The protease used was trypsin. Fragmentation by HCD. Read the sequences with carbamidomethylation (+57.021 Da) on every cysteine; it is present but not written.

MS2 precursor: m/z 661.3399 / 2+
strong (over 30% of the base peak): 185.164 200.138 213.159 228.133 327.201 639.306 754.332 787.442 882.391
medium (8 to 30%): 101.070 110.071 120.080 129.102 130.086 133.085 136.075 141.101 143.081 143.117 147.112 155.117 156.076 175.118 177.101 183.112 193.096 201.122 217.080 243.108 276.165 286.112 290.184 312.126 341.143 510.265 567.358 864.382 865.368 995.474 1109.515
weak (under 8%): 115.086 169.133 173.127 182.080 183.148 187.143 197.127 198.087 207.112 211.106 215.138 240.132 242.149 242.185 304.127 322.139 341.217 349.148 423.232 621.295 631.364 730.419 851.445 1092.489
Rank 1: VLNLQDESFTR
Reliability: high, 99%
Other contenders: -
Modified residues: none; Chemical formula: C57H92N16O20; Precursor error: -1.6 ppm; Intensity explained: 61%; Cleavages seen: 9 of 10; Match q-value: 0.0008; Neutral mass: 1320.665 Da; Order not shown by the fragments: V1-L2
Fragment ions: Imm-Q 101.070, Imm-F 120.080, y1 175.118, a2 185.164, internal-LN-CO 200.138, b2 213.159, internal-ES 217.080, internal-LN 228.133, internal-LQ 242.149, y2 276.165, b3 327.201, internal-LNL 341.217, y3 423.232, y4 510.265, y5-H2O 621.295, y5 639.306, y6 754.332, y7-H2O 864.382, y7-NH3 865.368, y7 882.391, y8 995.474, y9-NH3 1092.489, y9 1109.515